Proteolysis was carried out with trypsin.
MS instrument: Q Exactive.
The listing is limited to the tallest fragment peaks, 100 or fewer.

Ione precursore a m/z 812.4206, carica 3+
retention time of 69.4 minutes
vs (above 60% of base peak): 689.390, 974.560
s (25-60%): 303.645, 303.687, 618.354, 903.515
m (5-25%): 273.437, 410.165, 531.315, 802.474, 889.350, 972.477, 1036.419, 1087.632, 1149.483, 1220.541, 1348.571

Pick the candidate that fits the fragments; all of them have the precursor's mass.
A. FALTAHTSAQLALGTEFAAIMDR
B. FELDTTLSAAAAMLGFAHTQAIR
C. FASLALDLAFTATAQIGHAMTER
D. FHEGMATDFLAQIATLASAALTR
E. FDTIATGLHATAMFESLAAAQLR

D
Counting the matched b and y ions gives 0 for A, 0 for B, 0 for C, 11 for D and 0 for E.

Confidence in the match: 0.99
Fragment matches: 531.32 = y5, 618.35 = y6, 689.39 = y7, 802.47 = y8, 889.35 = b8, 903.52 = y9, 974.56 = y10, 1036.42 = b9, 1087.63 = y11, 1149.48 = b10, 1220.54 = b11, 1348.57 = b12